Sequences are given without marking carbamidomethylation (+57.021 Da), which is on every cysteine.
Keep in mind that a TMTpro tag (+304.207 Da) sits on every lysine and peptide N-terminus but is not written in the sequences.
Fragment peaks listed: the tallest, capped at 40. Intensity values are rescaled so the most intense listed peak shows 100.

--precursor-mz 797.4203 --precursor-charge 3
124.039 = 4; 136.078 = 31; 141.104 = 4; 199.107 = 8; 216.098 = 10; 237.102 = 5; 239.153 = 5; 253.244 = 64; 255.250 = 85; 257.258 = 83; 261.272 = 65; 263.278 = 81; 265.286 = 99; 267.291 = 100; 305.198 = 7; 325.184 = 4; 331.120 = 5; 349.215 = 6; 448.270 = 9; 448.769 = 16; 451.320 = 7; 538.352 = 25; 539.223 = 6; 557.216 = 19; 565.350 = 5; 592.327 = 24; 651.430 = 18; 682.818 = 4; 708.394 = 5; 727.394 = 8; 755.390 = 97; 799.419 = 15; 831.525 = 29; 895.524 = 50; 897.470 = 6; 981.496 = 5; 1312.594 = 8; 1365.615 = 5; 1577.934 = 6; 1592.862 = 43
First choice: DTAYPETNDAIPM[Oxidation]ISK
P(correct): 90%
Chemical formula: C92[13C]14H170N20[15N]4O35S
Monoisotopic mass: 2389.2332 Da
Mass error: +2.4 ppm
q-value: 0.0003
Precursor neutral mass: 2389.239 Da
Residues whose order the peaks leave open: D1-A3, P5-I11, P12-M13
Interpreted peaks:
imm(Y): 136.078
y5 2+: 448.270
y1: 451.320
y2: 538.352
b3: 592.327
y3: 651.430
a4: 727.394
b4: 755.390
y5-CH4SO: 831.525
y5: 895.524
b10-NH3: 1365.615

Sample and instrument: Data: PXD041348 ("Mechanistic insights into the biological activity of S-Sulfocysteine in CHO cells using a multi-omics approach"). Sample from Cricetulus griseus. Experimental condition: run type: fraction series; strain: CHO-K1 GS; material: cells; extract: tryptic peptides, high pH reversed-phase fraction; fraction: fraction 2. Digestion was done with trypsin. Measurements were performed with timsTOF Pro as the instrument.